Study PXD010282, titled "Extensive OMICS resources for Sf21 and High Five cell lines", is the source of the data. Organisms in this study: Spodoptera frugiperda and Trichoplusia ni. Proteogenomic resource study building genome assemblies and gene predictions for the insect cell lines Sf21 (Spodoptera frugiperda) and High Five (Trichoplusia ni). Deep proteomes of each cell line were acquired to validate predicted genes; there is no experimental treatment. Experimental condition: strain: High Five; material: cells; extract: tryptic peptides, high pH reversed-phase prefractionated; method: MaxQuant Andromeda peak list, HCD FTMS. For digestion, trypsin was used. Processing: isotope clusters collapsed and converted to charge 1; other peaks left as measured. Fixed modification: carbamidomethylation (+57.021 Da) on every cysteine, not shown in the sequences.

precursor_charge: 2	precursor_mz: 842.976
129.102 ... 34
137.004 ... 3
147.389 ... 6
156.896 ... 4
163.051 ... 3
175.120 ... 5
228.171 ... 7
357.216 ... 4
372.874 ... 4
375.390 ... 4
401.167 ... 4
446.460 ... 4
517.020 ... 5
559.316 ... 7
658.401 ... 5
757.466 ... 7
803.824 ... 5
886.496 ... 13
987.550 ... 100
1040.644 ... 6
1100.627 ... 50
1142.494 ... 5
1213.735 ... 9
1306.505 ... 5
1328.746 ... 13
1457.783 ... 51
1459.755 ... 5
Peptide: VKEDLITEVVSTPVR
Reliability: firm
Chemical formula: C74H129N19O25 | Calculated mass: 1683.9407 Da | Bonds covered: 10 of 14 | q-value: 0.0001 | Protein match: Gelsolin-related protein of 125 kDa-like (LOC113494955, A0A7E5VLU9) | Residues: 149-163 | Residues the ladder does not order: V1-K2, S11-V14
Peak assignments:
129.102 ... 34 [?]
137.004 ... 3 [?]
147.389 ... 6 [?]
156.896 ... 4 [?]
163.051 ... 3 [?]
175.120 ... 5 [y1]
228.171 ... 7 [b2]
357.216 ... 4 [b3]
372.874 ... 4 [?]
375.390 ... 4 [?]
401.167 ... 4 [?]
446.460 ... 4 [?]
517.020 ... 5 [?]
559.316 ... 7 [y5]
658.401 ... 5 [y6]
757.466 ... 7 [y7]
803.824 ... 5 [?]
886.496 ... 13 [y8]
987.550 ... 100 [y9]
1040.644 ... 6 [?]
1100.627 ... 50 [y10]
1142.494 ... 5 [?]
1213.735 ... 9 [y11]
1306.505 ... 5 [?]
1328.746 ... 13 [y12]
1457.783 ... 51 [y13]
1459.755 ... 5 [?]